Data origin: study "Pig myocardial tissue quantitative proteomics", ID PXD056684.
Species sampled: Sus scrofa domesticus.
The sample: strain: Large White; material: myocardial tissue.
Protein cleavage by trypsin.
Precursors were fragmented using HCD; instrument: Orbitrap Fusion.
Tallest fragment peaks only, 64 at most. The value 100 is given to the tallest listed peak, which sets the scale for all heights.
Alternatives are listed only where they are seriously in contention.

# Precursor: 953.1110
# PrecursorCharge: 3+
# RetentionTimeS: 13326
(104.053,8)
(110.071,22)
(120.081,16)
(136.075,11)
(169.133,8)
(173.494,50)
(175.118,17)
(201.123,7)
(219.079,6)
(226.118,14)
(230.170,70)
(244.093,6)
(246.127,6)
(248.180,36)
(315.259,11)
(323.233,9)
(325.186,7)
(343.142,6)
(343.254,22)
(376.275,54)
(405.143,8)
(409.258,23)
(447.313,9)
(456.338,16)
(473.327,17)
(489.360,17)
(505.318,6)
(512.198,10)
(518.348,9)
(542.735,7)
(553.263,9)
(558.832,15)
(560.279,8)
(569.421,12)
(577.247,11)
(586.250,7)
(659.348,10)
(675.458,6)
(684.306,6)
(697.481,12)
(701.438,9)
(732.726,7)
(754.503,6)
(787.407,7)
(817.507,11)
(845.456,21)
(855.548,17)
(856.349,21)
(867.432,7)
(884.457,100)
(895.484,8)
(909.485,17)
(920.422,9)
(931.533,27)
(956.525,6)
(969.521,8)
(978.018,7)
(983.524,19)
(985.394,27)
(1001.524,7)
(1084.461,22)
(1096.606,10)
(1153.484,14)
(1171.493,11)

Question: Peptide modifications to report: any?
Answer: Yes, the following: a TMT 6/10/11-plex tag on the N-terminus, carbamidomethylation on C2 and carbamidomethylation on C13.

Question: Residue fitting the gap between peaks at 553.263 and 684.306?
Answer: The spacing comes out at 131.043. That corresponds to methionine (M), residue mass 131.040.

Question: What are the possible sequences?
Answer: [TMT6plex]-YC[Carbamidomethyl]MGDEVSMADLC[Carbamidomethyl]LVPQVANAER, probability 99%

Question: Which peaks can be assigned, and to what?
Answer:
y(8)	884.457
whole tag	230.170
b(6)	985.394
b(7)	1084.461
b(5)	856.349
y(9)	983.524
y(1)	175.118
b(8)-H2O	1153.484
b(8)	1171.493
Y immonium	136.075
y(6)	659.348
y(10)	1096.606
b(2)	553.263
y(5)	560.279
M immonium	104.053
int(SMAD)	405.143
y(8)-NH3	867.432
y(7)	787.407
int(VPQ)	325.186
b(3)	684.306

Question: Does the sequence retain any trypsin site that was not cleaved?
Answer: The peptide contains none.

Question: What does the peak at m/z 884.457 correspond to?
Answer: The peak at m/z 884.457 belongs to y(8), i.e. the last 8 residues (PQVANAER), charge 1+.

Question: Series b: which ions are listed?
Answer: b2, b3, b5, b6, b7 and b8.